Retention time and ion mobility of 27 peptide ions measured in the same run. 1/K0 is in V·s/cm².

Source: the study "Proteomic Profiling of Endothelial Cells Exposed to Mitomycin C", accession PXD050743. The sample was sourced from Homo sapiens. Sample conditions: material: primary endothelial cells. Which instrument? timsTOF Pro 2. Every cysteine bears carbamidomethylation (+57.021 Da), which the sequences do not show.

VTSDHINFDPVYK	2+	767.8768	26.7	1.001
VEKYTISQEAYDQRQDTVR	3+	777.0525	15.7	0.933
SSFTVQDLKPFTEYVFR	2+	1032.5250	56.6	1.159
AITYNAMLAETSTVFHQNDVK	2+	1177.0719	49.5	1.335
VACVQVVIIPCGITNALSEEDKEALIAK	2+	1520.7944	58.1	1.443
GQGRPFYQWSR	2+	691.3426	20.9	0.951
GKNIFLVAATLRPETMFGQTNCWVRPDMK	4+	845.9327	55.7	1.050
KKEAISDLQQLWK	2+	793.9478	32.2	1.029
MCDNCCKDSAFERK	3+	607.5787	7.8	0.859
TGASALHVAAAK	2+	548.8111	10.6	0.883
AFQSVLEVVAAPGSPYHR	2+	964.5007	46.2	1.199
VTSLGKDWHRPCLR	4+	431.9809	16.8	0.722
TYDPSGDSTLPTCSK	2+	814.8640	15.9	1.020
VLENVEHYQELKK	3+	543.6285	16.0	0.805
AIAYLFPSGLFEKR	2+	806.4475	54.2	1.085
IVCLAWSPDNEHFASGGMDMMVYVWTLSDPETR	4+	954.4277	62.4	1.098
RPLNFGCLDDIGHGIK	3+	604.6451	36.0	0.861
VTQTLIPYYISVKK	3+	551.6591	39.8	0.804
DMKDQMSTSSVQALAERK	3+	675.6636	23.8	0.915
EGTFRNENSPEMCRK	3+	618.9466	8.6	0.864
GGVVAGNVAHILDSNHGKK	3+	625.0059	21.3	0.884
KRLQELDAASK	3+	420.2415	8.0	0.677
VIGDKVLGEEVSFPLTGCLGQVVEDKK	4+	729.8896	53.7	0.955
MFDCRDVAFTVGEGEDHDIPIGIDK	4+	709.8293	46.8	0.918
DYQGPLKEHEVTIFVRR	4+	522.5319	29.3	0.790
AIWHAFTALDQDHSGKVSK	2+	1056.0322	28.1	1.201
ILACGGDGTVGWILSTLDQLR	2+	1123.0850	63.7	1.222